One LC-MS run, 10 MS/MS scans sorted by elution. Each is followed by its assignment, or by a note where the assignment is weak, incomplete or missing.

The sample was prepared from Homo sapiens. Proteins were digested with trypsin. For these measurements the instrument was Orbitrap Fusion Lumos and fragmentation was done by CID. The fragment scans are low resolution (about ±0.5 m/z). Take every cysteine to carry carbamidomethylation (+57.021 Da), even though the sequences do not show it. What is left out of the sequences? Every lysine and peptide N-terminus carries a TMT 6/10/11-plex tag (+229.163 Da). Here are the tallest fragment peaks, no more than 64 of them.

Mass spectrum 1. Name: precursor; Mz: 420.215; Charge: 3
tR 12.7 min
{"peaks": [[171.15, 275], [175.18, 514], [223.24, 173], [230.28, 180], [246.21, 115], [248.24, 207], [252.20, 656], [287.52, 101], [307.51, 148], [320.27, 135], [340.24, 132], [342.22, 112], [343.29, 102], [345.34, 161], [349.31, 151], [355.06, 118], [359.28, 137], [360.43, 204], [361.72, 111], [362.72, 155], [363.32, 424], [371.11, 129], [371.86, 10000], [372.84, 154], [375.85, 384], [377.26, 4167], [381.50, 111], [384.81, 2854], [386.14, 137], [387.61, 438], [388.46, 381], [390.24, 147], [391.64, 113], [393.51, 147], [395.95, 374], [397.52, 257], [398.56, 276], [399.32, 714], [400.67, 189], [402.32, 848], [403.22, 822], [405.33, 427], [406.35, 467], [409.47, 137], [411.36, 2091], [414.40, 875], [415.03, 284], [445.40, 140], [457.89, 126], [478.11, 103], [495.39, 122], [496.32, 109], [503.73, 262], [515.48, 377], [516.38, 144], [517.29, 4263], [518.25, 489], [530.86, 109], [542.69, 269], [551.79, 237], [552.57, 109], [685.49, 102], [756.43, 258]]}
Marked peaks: y1 = 175.18 | y7^2+ = 371.86 | b2 = 402.32 | parent-H2O^3+ = 414.40 | b3 = 517.29 | b3 M+1 = 518.25
Proposed sequence: DGDPAEGGRR, 99%
Mods: only the fixed ones
Monoisotopic mass: 1257.6265 Da
Protein: ATR-interacting protein (ATRIP, Q8WXE1)

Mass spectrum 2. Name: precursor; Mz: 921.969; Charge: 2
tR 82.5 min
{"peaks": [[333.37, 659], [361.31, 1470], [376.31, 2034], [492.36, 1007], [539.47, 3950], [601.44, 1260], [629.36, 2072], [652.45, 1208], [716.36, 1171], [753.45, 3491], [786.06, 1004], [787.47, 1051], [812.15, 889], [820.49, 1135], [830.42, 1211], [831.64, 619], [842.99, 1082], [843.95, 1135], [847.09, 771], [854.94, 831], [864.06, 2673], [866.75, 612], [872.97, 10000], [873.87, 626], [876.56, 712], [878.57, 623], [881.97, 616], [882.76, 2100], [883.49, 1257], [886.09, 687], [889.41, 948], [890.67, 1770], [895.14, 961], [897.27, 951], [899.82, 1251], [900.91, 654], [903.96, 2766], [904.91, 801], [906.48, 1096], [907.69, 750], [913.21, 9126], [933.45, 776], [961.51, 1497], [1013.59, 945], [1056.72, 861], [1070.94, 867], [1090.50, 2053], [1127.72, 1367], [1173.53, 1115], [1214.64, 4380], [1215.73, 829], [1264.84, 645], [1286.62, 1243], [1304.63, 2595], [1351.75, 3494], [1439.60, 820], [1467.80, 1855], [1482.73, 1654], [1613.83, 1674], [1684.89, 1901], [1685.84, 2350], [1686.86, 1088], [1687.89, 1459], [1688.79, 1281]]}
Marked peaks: a1 = 333.37 | b1 = 361.31 | y1 = 376.31 | b2 = 492.36 | y2 = 539.47 | a3 = 601.44 | b3 = 629.36 | y3 = 652.45 | b4 = 716.36 | y4 = 753.45 | b5 = 830.42 | parent-H2O^2+ = 913.21 | a6 = 933.45 | b6 = 961.51 | y6 = 1013.59 | b7 = 1090.50 | y7 = 1127.72 | b8-H2O = 1173.53 | y8 = 1214.64 | y8 M+1 = 1215.73 | b9-H2O = 1286.62 | b9 = 1304.63 | y9 = 1351.75 | b10 = 1467.80 | y10 = 1482.73
Proposed sequence: MMHSNMETLYK, 99%
Mods: only the fixed ones
Monoisotopic mass: 1841.9244 Da
Protein: Protein diaphanous homolog 1 (DIAPH1, O60610)

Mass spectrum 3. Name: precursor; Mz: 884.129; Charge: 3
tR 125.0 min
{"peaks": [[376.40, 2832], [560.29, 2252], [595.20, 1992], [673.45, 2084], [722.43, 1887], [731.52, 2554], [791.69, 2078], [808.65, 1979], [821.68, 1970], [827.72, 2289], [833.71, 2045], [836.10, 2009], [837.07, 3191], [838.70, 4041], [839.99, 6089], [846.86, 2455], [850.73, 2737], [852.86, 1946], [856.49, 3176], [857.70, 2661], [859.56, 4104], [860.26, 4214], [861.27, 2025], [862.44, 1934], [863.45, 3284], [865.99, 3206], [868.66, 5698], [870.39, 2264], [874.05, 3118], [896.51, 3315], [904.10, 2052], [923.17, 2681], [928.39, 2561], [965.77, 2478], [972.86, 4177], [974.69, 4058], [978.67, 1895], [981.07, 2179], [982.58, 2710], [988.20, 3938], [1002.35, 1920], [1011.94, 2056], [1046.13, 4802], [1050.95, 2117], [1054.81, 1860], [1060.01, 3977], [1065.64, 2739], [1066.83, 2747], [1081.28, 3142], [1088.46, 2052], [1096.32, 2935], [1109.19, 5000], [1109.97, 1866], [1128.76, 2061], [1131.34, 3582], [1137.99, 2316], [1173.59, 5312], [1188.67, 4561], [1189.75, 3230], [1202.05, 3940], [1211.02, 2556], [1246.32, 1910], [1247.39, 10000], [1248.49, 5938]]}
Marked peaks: y1 = 376.40 | b3 = 560.29 | y8^2+ or b9^2+ = 595.20 | b4 = 673.45 | y10^2+ or y4-NH3 = 731.52 | b13^2+ = 837.07 | y12^2+ = 839.99 | b6 = 859.56 | y13^2+ = 896.51 | y6 = 978.67 | y16^2+ = 1046.13 | b17^2+ = 1060.01 | y18^2+ = 1131.34 | y8 = 1188.67
Proposed sequence: CGIIGEIGCSWPLTESERK, 99%
Mods: only the fixed ones
Monoisotopic mass: 2649.3660 Da
Protein: N-acetyltaurine hydrolase (PTER, Q96BW5)

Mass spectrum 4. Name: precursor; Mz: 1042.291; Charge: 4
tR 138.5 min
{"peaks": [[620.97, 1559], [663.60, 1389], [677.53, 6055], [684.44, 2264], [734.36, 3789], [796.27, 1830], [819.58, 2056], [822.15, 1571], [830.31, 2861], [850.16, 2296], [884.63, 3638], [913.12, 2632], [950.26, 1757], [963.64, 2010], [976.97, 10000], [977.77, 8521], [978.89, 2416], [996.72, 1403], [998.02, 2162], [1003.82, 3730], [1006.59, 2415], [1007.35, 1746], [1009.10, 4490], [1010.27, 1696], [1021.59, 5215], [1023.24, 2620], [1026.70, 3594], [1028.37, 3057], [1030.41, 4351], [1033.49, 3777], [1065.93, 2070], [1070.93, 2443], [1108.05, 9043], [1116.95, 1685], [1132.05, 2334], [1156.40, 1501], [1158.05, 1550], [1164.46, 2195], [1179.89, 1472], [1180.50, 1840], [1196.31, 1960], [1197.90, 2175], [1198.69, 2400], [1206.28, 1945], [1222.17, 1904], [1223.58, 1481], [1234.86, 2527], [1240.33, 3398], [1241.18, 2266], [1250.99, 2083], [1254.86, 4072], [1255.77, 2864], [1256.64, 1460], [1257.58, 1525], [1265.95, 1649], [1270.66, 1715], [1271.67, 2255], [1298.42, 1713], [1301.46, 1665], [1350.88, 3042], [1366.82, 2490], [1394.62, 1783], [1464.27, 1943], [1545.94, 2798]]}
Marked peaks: b7^2+ = 620.97 | b8^2+ = 677.53 | y6 = 684.44 | b9^2+ = 734.36 | b12^2+ = 884.63 | b13^2+ = 913.12 | b14^2+ = 976.97 | y18^2+ = 1009.10 | y9 = 1028.37 | b17^2+ = 1132.05 | y10 = 1156.40 | b7-NH3 = 1223.58 | b30^3+ = 1240.33 | b19^2+ = 1254.86 | y11 = 1270.66 | y25^2+ = 1350.88
Proposed sequence: DLKPTNILLGDEGQPVLMDLGSMNQACIHVEGSR, 90%
Mods: only the fixed ones
Monoisotopic mass: 4165.1376 Da
Protein: Serine/threonine-protein kinase 16 (STK16, O75716)

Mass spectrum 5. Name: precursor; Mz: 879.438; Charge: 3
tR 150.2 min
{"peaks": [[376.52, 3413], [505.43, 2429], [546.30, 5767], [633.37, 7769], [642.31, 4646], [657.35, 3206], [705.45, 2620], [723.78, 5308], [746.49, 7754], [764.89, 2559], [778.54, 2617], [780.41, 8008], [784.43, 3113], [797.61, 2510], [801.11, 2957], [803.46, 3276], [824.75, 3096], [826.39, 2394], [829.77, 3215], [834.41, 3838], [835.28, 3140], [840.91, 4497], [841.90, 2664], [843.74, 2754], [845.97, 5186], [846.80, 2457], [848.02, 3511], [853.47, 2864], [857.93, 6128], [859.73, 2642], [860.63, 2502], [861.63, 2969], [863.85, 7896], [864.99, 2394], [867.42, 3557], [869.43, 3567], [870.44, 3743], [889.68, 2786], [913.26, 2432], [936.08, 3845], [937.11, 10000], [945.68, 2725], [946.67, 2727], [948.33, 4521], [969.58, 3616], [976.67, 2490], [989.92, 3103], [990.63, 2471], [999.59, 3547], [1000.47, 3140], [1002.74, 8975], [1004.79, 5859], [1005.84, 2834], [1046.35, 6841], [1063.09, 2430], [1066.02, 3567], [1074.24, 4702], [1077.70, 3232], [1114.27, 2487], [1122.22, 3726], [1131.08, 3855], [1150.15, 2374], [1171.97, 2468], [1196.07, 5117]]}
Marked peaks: y5 = 546.30 | y6 = 633.37 | y7 = 746.49 | b10^2+ = 780.41 | b11^2+ = 845.97 | y8 = 859.73 | b12^2+ = 889.68 | y9 = 946.67 | b14^2+ = 1002.74 | b15^2+ = 1046.35 | y10 = 1077.70 | b18^2+ = 1196.07
Proposed sequence: ALYYWNNEYIMSLISDNAAR, 90%
Mods: only the fixed ones
Monoisotopic mass: 2635.2944 Da
Protein: Serine/threonine-protein phosphatase 2A 56 kDa regulatory subunit delta isoform (PPP2R5D, Q14738)

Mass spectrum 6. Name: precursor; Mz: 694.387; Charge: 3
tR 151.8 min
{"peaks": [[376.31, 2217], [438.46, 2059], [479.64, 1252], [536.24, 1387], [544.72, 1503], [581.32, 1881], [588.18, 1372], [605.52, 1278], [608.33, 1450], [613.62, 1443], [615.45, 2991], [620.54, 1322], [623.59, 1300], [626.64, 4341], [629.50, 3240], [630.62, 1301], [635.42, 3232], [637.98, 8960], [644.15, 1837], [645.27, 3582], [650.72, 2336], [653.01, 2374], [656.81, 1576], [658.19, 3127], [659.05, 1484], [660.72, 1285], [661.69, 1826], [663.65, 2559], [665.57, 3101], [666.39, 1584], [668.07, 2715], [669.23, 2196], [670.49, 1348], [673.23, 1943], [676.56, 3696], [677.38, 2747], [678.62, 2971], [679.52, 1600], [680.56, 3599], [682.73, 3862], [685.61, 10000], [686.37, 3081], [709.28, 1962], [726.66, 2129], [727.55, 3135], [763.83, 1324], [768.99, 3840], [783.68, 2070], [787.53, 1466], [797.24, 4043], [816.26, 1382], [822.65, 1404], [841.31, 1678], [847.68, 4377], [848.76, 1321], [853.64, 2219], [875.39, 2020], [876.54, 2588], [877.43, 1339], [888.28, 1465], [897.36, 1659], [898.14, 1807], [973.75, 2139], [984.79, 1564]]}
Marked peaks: y5 = 629.50 | y5 M+1 = 630.62 | y11^2+ = 668.07 | b9^2+ = 670.49 | b11^2+ = 783.68 | b5 = 876.54 | b5 M+1 = 877.43
Proposed sequence: IIYQEFNSDIIDILR, 60%

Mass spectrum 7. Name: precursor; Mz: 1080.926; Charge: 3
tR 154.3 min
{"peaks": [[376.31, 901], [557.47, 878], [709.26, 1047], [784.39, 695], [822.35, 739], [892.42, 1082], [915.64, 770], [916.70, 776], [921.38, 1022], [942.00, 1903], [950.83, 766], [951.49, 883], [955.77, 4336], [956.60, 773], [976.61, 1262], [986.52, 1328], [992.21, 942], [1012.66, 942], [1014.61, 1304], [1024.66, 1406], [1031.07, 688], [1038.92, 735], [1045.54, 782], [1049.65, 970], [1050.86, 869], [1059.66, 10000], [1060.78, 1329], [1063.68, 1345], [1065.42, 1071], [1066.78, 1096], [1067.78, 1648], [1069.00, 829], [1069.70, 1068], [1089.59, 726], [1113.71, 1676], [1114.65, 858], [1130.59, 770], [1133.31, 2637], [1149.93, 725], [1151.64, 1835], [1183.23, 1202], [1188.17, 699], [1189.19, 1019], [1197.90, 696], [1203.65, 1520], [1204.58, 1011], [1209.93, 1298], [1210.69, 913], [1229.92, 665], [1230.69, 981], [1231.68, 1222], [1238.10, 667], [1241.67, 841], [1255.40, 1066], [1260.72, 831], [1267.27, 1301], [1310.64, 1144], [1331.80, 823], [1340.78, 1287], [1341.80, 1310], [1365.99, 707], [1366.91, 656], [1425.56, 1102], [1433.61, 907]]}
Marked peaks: y1 = 376.31 | b3 = 557.47 | b13^2+ = 784.39 | a7 = 915.64 | y14-H2O^2+ = 942.00 | y14^2+ = 951.49 | b16^2+ = 955.77 | y6 = 976.61 | b8 = 1014.61 | b18-H2O^2+ = 1067.78 | y7 = 1089.59 | b9 = 1113.71 | b9 M+1 = 1114.65 | b19^2+ = 1133.31 | y18^2+ = 1149.93 | b20-H2O^2+ = 1188.17 | y8 = 1203.65 | y8 M+1 = 1204.58 | b10 = 1241.67 | y9 = 1331.80 | b11 = 1340.78 | b11 M+1 = 1341.80 | b24^2+ = 1433.61
Proposed sequence: LLTGSLEAVQVQVDNLQNLQDDLEK, 90%
Mods: only the fixed ones
Monoisotopic mass: 3239.7655 Da
Protein: Nesprin-1 (SYNE1, Q8NF91)

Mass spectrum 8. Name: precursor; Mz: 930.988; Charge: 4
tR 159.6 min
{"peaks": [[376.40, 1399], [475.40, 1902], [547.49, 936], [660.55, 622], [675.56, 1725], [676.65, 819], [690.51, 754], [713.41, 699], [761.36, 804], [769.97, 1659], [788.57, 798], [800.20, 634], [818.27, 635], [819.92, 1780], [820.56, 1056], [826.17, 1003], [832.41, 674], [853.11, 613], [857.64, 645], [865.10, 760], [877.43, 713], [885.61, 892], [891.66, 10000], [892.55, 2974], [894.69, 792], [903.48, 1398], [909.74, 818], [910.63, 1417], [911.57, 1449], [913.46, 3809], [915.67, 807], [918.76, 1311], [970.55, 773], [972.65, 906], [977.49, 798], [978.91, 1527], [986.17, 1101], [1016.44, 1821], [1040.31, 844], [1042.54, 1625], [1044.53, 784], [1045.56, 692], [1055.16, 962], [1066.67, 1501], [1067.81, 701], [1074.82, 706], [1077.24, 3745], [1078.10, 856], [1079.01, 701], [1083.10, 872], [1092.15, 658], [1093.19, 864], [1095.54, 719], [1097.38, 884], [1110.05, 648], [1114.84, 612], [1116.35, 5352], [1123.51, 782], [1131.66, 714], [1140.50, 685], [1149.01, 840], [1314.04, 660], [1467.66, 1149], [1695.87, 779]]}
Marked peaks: y1 = 376.40 | y2 = 475.40 | y4 = 675.56 | y4 M+1 = 676.65 | b11^2+ = 769.97 | y5 = 788.57 | b14^2+ = 891.66 | y14-H2O^2+ or y14-NH3^2+ = 913.46 | y15^2+ = 970.55 | y18^2+ = 1092.15 | b24^2+ = 1467.66
Proposed sequence: EGIHVLDWPFDDGAPPSNQIVDDWLSLVK, 60%

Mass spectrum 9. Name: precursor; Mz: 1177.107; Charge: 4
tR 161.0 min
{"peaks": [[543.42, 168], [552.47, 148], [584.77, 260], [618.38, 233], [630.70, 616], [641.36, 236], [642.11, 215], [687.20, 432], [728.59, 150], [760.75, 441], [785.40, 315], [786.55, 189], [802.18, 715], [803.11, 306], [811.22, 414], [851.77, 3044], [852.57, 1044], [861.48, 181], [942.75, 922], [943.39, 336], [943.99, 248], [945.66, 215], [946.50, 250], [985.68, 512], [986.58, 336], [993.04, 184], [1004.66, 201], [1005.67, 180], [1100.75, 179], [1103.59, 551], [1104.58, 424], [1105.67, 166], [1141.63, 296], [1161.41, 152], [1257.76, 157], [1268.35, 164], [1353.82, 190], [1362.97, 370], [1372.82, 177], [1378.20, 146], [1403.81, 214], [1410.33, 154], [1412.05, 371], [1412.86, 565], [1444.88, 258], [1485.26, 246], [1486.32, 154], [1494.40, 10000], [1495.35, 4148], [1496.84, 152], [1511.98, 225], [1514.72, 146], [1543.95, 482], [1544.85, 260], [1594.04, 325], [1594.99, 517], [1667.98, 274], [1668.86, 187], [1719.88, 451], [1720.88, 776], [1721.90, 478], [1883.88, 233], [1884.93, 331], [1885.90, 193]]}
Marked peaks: b5 = 785.40 | b5 M+1 = 786.55 | y17^2+ = 942.75 | y8 = 945.66 | b7 = 985.68 | b7 M+1 = 986.58 | y10 = 1141.63 | b23^2+ = 1412.05 | y29^2+ = 1594.04 | b13 = 1719.88 | y17 = 1883.88 | y17 M+1 = 1884.93
Proposed sequence: VLTNQSINCLFTVPANQAFVYIVPGSQEEDPVGMLLDQLR, 90%
Mods: only the fixed ones
Monoisotopic mass: 4704.4134 Da
Protein: Nonsense-mediated mRNA decay factor SMG8 (SMG8, Q8ND04)

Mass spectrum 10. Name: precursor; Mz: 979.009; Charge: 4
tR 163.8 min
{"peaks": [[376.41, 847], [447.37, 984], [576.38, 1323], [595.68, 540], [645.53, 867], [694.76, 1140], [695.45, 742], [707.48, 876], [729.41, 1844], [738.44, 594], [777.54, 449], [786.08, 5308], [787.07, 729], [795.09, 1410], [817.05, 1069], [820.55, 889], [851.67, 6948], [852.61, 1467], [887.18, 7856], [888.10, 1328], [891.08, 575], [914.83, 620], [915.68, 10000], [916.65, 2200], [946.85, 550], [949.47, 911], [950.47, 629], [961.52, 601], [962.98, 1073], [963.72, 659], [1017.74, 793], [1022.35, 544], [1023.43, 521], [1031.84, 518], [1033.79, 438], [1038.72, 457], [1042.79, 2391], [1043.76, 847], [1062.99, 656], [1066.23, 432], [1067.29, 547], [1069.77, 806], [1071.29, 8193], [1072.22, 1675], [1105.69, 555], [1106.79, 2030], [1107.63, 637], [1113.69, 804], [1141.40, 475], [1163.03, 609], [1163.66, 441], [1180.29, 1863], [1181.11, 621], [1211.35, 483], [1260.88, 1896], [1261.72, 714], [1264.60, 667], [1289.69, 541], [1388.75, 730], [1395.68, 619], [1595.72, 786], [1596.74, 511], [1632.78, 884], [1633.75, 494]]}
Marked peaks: y1 = 376.41 | y2 = 447.37 | y3 = 576.38 | b10^2+ = 645.53 | y4 = 707.48 | b13^2+ = 795.09 | y13^2+ = 817.05 | y5 = 820.55 | b14^2+ = 851.67 | b15^2+ = 887.18 | b16^2+ = 915.68 | y6 = 949.47 | y6 M+1 = 950.47 | b17-H2O^2+ = 962.98 | y17^2+ = 1042.79 | y18^2+ = 1071.29 | y8 = 1105.69 | y19^2+ = 1106.79 | b20^2+ = 1141.40 | y20^2+ = 1163.03 | b10 = 1289.69 | y13 = 1632.78 | y13 M+1 = 1633.75
Proposed sequence: DLDQASMEAVVSLLAGLPLQPEEGDGVELMEAK, 90%
Mods: only the fixed ones
Monoisotopic mass: 3912.0154 Da
Protein: Neurofibromin (NF1, P21359)